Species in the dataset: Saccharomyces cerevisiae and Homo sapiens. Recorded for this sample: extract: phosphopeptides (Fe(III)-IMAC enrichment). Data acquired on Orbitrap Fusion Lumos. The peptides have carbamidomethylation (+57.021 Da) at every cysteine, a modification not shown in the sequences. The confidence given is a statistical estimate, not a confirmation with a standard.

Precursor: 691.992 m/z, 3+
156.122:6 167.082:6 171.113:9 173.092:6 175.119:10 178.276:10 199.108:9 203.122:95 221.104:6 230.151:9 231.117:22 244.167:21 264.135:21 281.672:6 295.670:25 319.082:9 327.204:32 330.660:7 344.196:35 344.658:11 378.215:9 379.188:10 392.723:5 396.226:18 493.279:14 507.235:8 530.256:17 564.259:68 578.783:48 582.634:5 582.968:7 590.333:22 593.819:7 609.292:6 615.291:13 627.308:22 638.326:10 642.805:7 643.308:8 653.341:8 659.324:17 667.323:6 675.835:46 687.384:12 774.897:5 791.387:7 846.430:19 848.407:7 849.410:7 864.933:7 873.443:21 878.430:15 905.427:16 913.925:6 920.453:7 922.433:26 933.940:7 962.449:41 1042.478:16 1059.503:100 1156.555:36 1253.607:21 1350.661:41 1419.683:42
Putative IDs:
  VMPTKS[Phospho]PPPPGGGNLGMNSR: leaning, 80%
  VMPT[Phospho]KSPPPPGGGNLGMNSR: doubtful, 20%
The doubt is over which residue is modified.
Explained peaks for the first candidate:
156.122 6 unknown
167.082 6 unknown
171.113 9 int LG
173.092 6 unknown
175.119 10 y1
178.276 10 unknown
199.108 9 int PT
203.122 95 a2
221.104 6 unknown
230.151 9 int TK
231.117 22 b2
244.167 21 unknown
264.135 21 unknown
281.672 6 unknown
295.670 25 unknown
319.082 9 unknown
327.204 32 int PTK
330.660 7 y6-NH3++
344.196 35 unknown
344.658 11 unknown
378.215 9 unknown
379.188 10 unknown
392.723 5 unknown
396.226 18 unknown
493.279 14 unknown
507.235 8 y4
530.256 17 y11++
564.259 68 y5
578.783 48 y12++
582.634 5 unknown
582.968 7 unknown
590.333 22 unknown
593.819 7 unknown
609.292 6 unknown
615.291 13 y18+++
627.308 22 y13++
638.326 10 unknown
642.805 7 unknown
643.308 8 unknown
653.341 8 unknown
659.324 17 unknown
667.323 6 y14-NH3++
675.835 46 y14++
687.384 12 unknown
774.897 5 unknown
791.387 7 y7
846.430 19 unknown
848.407 7 y8
849.410 7 unknown
864.933 7 unknown
873.443 21 y18-H3PO4++
878.430 15 unknown
905.427 16 y9
913.925 6 y18-NH3++
920.453 7 unknown
922.433 26 y18++
933.940 7 unknown
962.449 41 y10
1042.478 16 y11-NH3
1059.503 100 y11
1156.555 36 y12
1253.607 21 y13
1350.661 41 y14
1419.683 42 y15-H3PO4